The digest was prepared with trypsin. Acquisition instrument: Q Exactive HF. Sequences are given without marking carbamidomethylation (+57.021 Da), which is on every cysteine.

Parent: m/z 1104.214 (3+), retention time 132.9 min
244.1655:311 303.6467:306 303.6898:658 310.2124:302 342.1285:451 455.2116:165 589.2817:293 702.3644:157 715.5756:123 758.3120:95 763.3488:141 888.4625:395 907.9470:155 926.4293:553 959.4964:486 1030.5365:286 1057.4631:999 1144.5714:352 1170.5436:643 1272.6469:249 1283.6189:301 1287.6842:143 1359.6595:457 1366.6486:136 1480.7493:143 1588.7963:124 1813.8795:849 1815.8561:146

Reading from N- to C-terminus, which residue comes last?
Lysine (K).

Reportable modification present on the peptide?
None to report.

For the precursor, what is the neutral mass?
Subtract 1.00728 from the m/z and multiply the result by 3: 3309.620 Da.

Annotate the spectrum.
244.1655 y2
589.2817 y5
702.3644 y6
888.4625 y8
959.4964 y9
1030.5365 y10
1144.5714 y11
1272.6469 y12
1359.6595 y13
1813.8795 y17
763.3488 b7
926.4293 b8
1057.4631 b9
1170.5436 b10
1283.6189 b11
455.2116 b8-NH3^2+
1366.6486 b12-H2O
1480.7493 b13-NH3
342.1285 int PED

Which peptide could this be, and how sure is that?
GLEKGDYYMIITLPEDLSQNAASVLTDEPK
Certainty: near certain, 99%

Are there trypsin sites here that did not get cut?
The missed-cleavage count is 1, with no cut after K4.

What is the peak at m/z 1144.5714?
Identity of m/z 1144.5714: y11 - the last 11 residues (NAASVLTDEPK), charge 1+.